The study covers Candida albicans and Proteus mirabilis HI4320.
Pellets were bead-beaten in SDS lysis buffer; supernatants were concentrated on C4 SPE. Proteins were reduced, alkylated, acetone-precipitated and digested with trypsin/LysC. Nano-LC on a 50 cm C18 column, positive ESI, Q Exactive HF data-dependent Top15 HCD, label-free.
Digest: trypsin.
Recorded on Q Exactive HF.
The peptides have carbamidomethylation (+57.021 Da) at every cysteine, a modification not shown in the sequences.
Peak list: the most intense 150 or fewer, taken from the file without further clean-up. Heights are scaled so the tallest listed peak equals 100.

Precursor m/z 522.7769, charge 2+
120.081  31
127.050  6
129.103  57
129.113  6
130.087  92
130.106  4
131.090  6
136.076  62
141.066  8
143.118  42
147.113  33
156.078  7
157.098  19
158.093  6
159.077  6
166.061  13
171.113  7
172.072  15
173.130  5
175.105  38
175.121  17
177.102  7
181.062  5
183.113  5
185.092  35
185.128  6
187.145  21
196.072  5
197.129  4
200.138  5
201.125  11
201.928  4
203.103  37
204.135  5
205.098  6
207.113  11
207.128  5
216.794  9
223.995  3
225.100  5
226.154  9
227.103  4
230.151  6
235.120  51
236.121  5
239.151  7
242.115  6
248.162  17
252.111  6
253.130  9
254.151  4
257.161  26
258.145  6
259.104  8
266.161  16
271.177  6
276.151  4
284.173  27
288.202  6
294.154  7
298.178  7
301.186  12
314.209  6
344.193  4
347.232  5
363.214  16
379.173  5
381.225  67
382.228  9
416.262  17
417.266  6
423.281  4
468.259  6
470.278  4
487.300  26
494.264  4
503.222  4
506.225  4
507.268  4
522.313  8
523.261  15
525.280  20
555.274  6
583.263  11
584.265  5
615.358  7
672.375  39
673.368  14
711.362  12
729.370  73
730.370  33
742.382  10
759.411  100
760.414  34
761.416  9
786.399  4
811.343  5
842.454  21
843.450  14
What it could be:
  TTIGFGSPHK (99%)
Bond coverage: 7 of 9
Species: Proteus mirabilis
Neutral mass: 1043.539 Da
Residues whose order the peaks leave open: G4-F5
Fragment ions: 120.081 = imm. F, 129.103 = y1-H2O+, 130.087 = y1-NH3+, 130.106 = y1-H2O+ iso1, 131.090 = y1-NH3+ iso1, 147.113 = y1+, 185.092 = b2-H2O+, 203.103 = b2+, 242.115 = int. GSP, 266.161 = y2-H2O+, 284.173 = y2+, 298.178 = b3-H2O+, 363.214 = y3-H2O+, 379.173 = int. GSPH, 381.225 = y3+, 382.228 = y3+ iso1, 468.259 = y4+, 507.268 = y5-H2O+, 525.280 = y5+, 711.362 = y7-H2O+, 729.370 = y7+, 730.370 = y7+ iso1, 842.454 = y8+, 843.450 = y8+ iso1